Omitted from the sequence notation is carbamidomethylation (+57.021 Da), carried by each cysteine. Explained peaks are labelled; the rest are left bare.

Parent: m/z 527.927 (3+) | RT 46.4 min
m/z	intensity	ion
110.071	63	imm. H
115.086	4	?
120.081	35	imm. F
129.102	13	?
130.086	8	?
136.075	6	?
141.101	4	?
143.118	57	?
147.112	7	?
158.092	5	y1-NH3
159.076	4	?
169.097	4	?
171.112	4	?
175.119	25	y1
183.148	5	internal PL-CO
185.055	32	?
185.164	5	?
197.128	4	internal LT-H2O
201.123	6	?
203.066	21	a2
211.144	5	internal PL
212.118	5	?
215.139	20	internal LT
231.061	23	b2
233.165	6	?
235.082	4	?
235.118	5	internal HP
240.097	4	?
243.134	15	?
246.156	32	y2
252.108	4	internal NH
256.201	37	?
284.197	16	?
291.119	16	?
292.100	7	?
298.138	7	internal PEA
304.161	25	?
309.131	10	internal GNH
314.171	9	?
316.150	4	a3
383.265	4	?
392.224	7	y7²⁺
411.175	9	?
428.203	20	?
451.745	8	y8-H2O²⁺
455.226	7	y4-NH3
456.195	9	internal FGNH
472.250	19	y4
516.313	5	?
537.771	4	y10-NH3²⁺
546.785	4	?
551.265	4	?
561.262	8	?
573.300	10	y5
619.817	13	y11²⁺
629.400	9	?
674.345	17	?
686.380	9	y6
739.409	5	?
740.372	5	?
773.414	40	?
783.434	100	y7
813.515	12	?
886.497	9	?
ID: DDLFGNHPLTPEAR
Est. probability: 99%
PTMs: none | Molecular formula: C69H104N20O23 | Bond coverage: 8 of 13 | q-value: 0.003 | Peptide ends: one end was not made by the enzyme | Order not fixed by the main ion series: F4-H7, P11-E12

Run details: organism=Escherichia coli. The digestion used trypsin. The instrument was Q Exactive, and the fragmentation method was HCD.